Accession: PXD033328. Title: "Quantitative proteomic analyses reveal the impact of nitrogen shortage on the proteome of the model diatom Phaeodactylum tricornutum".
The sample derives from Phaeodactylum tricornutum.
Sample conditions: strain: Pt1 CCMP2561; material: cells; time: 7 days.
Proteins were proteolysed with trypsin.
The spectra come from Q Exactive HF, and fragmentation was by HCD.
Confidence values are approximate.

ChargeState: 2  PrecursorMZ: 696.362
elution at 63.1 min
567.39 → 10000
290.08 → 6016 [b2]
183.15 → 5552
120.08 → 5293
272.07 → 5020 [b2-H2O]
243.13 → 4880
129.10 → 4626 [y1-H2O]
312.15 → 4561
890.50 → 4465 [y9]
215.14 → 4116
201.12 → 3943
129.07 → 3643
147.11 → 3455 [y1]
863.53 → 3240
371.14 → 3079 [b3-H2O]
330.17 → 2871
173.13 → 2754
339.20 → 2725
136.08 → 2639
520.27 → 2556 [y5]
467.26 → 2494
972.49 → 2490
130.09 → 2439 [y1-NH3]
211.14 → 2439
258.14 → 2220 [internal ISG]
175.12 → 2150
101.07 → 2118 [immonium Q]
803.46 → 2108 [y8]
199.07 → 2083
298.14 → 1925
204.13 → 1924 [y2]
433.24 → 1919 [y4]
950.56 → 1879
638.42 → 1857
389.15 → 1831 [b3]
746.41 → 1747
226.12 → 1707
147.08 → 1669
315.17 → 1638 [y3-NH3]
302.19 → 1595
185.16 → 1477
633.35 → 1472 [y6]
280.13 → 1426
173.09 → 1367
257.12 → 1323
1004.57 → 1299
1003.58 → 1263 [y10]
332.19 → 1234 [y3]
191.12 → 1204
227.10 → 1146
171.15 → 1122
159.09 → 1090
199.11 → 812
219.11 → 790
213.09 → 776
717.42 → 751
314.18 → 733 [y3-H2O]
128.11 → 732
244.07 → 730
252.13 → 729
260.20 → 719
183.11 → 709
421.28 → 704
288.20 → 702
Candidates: {"EC[Carbamidomethyl]VISGLLSTQGK": "very strong"}
Formula: C58H102N16O21S
Bond coverage: 10 of 12
Species: Phaeodactylum tricornutum
Residues the ladder does not order: E1-C2, G6-L7